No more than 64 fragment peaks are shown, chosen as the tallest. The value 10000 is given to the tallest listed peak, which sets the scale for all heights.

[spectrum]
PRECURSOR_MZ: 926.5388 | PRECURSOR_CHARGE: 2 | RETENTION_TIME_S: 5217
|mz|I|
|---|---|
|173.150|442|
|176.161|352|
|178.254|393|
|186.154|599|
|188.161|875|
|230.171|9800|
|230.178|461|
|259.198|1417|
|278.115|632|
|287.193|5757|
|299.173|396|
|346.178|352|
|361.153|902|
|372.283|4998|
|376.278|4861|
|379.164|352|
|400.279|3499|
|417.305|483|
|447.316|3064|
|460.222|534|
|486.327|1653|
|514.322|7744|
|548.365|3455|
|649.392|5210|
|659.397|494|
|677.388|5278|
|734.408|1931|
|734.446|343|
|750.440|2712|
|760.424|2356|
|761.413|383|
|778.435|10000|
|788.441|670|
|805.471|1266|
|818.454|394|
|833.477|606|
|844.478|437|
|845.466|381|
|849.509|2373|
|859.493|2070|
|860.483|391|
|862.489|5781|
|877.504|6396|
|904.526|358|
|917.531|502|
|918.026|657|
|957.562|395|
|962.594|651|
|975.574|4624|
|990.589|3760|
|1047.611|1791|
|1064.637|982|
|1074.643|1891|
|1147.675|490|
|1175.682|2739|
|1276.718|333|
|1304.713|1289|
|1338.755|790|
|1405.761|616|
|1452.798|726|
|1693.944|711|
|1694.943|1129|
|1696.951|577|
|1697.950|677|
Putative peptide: [TMT6plex]-GINYTVLGQETAK[TMT6plex]
Certainty: 99%
PTMs: a TMT 6/10/11-plex tag on the N-terminus and a TMT 6/10/11-plex tag on K13
Chemical formula: C77[13C]8H140N18[15N]2O25
Precursor mass error: +6.6 ppm
Matched intensity: 88%
Backbone bonds with an ion: 11 of 12
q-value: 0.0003
From protein: ABC transporter substrate-binding protein (Dhaf_4553, B8FWQ6)
Location: 265-277
Precursor neutral mass: 1851.063 Da
Termini: one end was not made by the enzyme
Order taken from the database: Q9-E10
Assignments: {"376.278": "y1", "447.316": "y2", "548.365": "y3", "805.471": "y5", "862.489": "y6", "975.574": "y7", "1074.643": "y8", "1338.755": "y10", "1452.798": "y11", "287.193": "b1", "400.279": "b2", "514.322": "b3", "677.388": "b4", "778.435": "b5", "877.504": "b6", "990.589": "b7", "1047.611": "b8", "1304.713": "b10", "1405.761": "b11", "659.397": "y4-H2O", "788.441": "y5-NH3", "844.478": "y6-H2O", "845.466": "y6-NH3", "957.562": "y7-H2O", "760.424": "b5-H2O", "761.413": "b5-NH3", "859.493": "b6-H2O", "860.483": "b6-NH3", "259.198": "a1", "372.283": "a2", "486.327": "a3", "649.392": "a4", "750.440": "a5", "849.509": "a6", "962.594": "a7", "1276.718": "a10", "917.531": "precursor-H2O^2+", "918.026": "precursor-NH3^2+", "278.115": "int(NY)", "299.173": "int(LGQ)", "361.153": "int(NYT-H2O)", "379.164": "int(NYT)", "230.171": "cleaved tag"}

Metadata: Derived from Desulfitobacterium hafniense DCB-2. Cell pellets sonicated, SDS-solubilised, FASP digestion with Lys-C/trypsin, TMT10plex labelling, pooled, OFF-Gel fractionation into 12 fractions; nano RP C18 LC on Orbitrap Fusion Lumos, top-speed DDA with HCD. Sample conditions: strain: DCB-2; material: cells; extract: OFF-Gel peptide fraction; fraction: 07. The digestion used trypsin. Mass spectrometer Orbitrap Fusion Lumos, fragmentation HCD.